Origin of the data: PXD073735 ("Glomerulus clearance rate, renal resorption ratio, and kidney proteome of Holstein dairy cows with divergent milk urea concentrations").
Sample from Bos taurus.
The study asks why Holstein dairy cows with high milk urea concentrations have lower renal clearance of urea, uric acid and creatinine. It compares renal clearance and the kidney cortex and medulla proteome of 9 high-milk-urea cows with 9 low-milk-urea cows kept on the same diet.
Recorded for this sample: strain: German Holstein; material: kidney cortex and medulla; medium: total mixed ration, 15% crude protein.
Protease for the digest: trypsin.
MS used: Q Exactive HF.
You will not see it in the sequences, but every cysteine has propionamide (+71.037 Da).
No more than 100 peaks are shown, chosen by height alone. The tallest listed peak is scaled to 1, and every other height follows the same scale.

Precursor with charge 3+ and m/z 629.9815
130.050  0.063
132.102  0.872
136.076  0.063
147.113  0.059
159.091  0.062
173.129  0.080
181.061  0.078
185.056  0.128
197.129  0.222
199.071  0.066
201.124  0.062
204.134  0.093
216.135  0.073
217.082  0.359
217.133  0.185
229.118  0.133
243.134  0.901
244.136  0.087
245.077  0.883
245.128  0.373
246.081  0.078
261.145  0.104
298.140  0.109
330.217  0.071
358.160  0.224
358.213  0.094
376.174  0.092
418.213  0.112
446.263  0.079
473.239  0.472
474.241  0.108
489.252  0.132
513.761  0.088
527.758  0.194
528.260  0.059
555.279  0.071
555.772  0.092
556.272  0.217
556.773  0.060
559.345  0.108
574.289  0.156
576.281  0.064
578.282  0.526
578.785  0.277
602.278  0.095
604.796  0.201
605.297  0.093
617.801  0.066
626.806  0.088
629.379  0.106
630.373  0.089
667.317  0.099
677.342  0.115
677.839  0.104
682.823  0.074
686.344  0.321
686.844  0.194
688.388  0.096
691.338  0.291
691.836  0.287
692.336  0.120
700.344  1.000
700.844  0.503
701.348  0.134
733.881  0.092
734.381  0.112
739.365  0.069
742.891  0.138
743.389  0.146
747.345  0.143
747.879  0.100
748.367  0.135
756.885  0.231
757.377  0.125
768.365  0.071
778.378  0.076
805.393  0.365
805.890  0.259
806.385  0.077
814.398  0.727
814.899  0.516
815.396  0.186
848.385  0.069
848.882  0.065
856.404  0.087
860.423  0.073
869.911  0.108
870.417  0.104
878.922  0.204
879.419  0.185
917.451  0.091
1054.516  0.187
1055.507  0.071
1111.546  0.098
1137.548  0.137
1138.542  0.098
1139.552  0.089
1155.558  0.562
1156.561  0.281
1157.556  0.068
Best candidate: KSMAASGNLGHTPFIDEL - secure, 99%
Modified residues: none | Monoisotopic mass: 1886.9196 Da | Error: +1.6 ppm | Share of listed intensity explained: 74% | Cleavages seen: 14 of 17 | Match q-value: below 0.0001 | Stretches of unproven order: K1-S2, M3-A4, G7-N8
Annotated peaks:
132.102	y1
201.124	internal ID-CO
216.135	b2
217.082	internal DE-CO
229.118	internal ID
243.134	y2-H2O
244.136	y2-H2O isotope
245.077	internal DE
245.128	b5++
246.081	internal DE isotope
261.145	y2
358.160	y3-H2O
358.213	internal PFI
376.174	y3
418.213	b4
473.239	internal PFID
474.241	internal PFID isotope
489.252	b5
527.758	b11++
528.260	b11++ isotope
576.281	b6
578.282	b12++
578.785	b12++ isotope
602.278	internal PFIDE
617.801	b13-H2O++
626.806	b13++
691.338	b14-H2O++
691.836	b14-H2O++ isotope
692.336	b14-H2O++ 2nd isotope
700.344	b14++
700.844	b14++ isotope
701.348	b14++ 2nd isotope
747.345	b8
747.879	b15-H2O++
748.367	b15-NH3++
756.885	b15++
805.393	b16-H2O++
805.890	b16-H2O++ isotope
806.385	b16-H2O++ 2nd isotope
814.398	b16++
814.899	b16++ isotope
815.396	b16++ 2nd isotope
860.423	b9
869.911	b17-H2O++
870.417	b17-H2O++ isotope
878.922	b17++
879.419	b17++ isotope
917.451	b10
1054.516	b11
1137.548	b12-H2O
1138.542	b12-H2O isotope
1139.552	b12-H2O 2nd isotope
1155.558	b12
1156.561	b12 isotope
1157.556	b12 2nd isotope